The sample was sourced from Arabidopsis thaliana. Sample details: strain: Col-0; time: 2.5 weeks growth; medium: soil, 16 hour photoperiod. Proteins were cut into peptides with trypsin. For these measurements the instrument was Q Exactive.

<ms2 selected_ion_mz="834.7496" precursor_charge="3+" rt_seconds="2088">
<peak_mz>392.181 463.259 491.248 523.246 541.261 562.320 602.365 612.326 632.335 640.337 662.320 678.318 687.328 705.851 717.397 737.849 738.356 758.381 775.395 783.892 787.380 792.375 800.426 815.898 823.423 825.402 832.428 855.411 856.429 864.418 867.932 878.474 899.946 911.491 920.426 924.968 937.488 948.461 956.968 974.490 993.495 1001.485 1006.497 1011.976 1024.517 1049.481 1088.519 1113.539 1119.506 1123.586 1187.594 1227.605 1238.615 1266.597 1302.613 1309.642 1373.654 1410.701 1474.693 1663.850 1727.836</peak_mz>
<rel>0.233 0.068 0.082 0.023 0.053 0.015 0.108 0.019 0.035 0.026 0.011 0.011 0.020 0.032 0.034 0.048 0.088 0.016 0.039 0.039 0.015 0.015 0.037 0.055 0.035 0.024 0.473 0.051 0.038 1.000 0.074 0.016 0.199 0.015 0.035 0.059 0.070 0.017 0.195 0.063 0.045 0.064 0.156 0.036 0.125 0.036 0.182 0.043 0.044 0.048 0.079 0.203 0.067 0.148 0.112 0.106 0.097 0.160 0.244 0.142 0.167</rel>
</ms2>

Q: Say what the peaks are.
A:
m/z 602.365: y6
m/z 717.397: y7
m/z 1001.485: y9
m/z 1088.519: y10
m/z 1187.594: y11
m/z 1302.613: y12
m/z 1373.654: y13
m/z 687.328: y13²⁺
m/z 1474.693: y14
m/z 737.849: y14²⁺
m/z 787.380: y15²⁺
m/z 815.898: y16²⁺
m/z 1727.836: y17
m/z 864.418: y17²⁺
m/z 899.946: y18²⁺
m/z 956.968: y19²⁺
m/z 1006.497: y20²⁺
m/z 1113.539: y22²⁺
m/z 392.181: b3
m/z 491.248: b4
m/z 775.395: b7
m/z 678.318: y13-H2O²⁺
m/z 948.461: y19-NH3²⁺
m/z 758.381: b7-NH3
m/z 855.411: b8-NH3
m/z 463.259: a4
m/z 541.261: int(PGVTAD)

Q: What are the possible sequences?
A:
  LYDVVNAPGVTADVSH[Oxidation]MDTGAVVR (prob. 85%)
  LYDVVNAPGVTADVSHM[Oxidation]DTGAVVR (prob. 15%)
Localization is not certain.

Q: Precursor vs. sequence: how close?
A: Calculated m/z 834.7480 implies an error of +2.0 ppm.

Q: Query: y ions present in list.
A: y6, y7, y9, y10, y11, y12, y13, y14, y15, y16, y17, y18, y19, y20 and y22.